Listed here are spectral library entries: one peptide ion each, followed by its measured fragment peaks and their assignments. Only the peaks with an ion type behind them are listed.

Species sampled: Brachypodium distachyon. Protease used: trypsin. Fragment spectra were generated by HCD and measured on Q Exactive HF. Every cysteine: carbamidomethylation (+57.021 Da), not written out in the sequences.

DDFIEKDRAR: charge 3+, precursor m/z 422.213
{120.081, 1000} [imm(F)]; {158.092, 64} [y1-NH3]; {175.119, 479} [y1]; {201.632, 87} [y3++]
{203.066, 246} [a2]; {231.060, 154} [b2]; {246.154, 82} [y2]; {323.196, 141} [y5++]
{387.715, 313} [y6++]; {444.257, 348} [y7++]; {500.261, 79} [y4-NH3]; {517.790, 323} [y8++]
{628.361, 80} [y5-NH3]
ID confidence: 99%

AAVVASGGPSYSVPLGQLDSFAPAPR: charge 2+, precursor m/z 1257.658
{120.081, 52} [imm(F)]; {143.081, 45} [b2]; {175.119, 91} [y1]; {197.129, 83} [int VP]
{242.150, 276} [b3]; {270.182, 52} [int AVV]; {272.172, 129} [y2]; {341.217, 132} [b4]
{367.233, 42} [int VPLG]; {412.256, 75} [b5]; {440.261, 325} [y4]; {511.298, 139} [y5]
{538.297, 33} [b7-H2O]; {595.316, 37} [b8-H2O]; {613.331, 81} [b8]; {624.332, 32} [int PLGQLD]
{658.364, 41} [y6]; {745.397, 179} [y7]; {860.415, 36} [y8]; {942.469, 43} [b11-H2O]
{960.474, 50} [b11]; {973.504, 54} [y9]; {1101.561, 40} [y10]; {1158.582, 109} [y11]
{1368.729, 1000} [y13]; {1467.783, 93} [y14]; {1554.837, 223} [y15]; {1717.891, 38} [y16]
{1901.952, 117} [y18]; {1958.971, 53} [y19]; {2016.010, 66} [y20]; {2103.025, 48} [y21]
{2174.060, 46} [y22]
ID confidence: 99%

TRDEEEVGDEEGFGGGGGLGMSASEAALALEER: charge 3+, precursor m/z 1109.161
{120.081, 314} [imm(F)]; {175.119, 318} [y1]; {228.134, 118} [int GGL]; {304.161, 445} [y2]
{433.203, 470} [y3]; {502.227, 95} [b4]; {546.290, 570} [y4]; {617.325, 733} [y5]
{631.267, 213} [b5]; {730.410, 410} [y6]; {760.312, 483} [b6]; {801.446, 617} [y7]
{831.380, 112} [a7]; {859.377, 720} [b7]; {872.487, 534} [y8]; {916.394, 194} [b8]
{1001.525, 372} [y9]; {1031.427, 390} [b9]; {1088.560, 1000} [y10]; {1159.592, 634} [y11]
{1246.629, 980} [y12]; {1289.512, 381} [b11]; {1346.529, 263} [b12]; {1377.675, 265} [y13]
{1434.688, 875} [y14]; {1465.603, 89} [a13]; {1493.601, 274} [b13]; {1547.754, 90} [y15]
{1550.617, 136} [b14]; {1604.780, 117} [y16]; {1661.799, 103} [y17]; {1778.684, 103} [b18]
{1891.795, 104} [b19]
ID confidence: 99%

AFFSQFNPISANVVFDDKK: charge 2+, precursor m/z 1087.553
{120.081, 427} [imm(F)]; {129.102, 236} [y1-H2O]; {147.113, 111} [y1]; {183.150, 64} [int PI-CO]
{191.118, 171} [a2]; {211.144, 46} [int PI]; {216.098, 183} [int SQ]; {219.113, 363} [b2]
{235.107, 111} [int FS]; {275.208, 230} [y2]; {345.155, 110} [int FSQ-H2O]; {363.166, 204} [int FSQ]
{366.181, 256} [b3]; {390.177, 53} [int QFN]; {390.234, 151} [y3]; {435.203, 127} [b4-H2O]
{453.211, 155} [b4]; {477.208, 124} [int SQFN]; {505.263, 152} [y4]; {510.235, 70} [int FFSQ]
{563.262, 131} [b5-H2O]; {564.250, 52} [b5-NH3]; {581.270, 155} [b5]; {652.330, 387} [y5]
{666.858, 47} [y12++]; {710.330, 62} [b6-H2O]; {728.341, 144} [b6]; {751.400, 268} [y6]
{825.350, 70} [b7-NH3]; {842.387, 99} [b7]; {850.467, 82} [y7]; {964.515, 162} [y8]
{1035.540, 161} [y9]; {1079.035, 59} [p-NH3++]; {1122.580, 332} [y10]; {1235.667, 77} [y11]
{1314.690, 57} [y12-H2O]; {1315.692, 63} [y12-NH3]; {1332.717, 1000} [y12]; {1429.737, 82} [y13-NH3]
{1446.759, 350} [y13]; {1593.824, 226} [y14]
ID confidence: 99%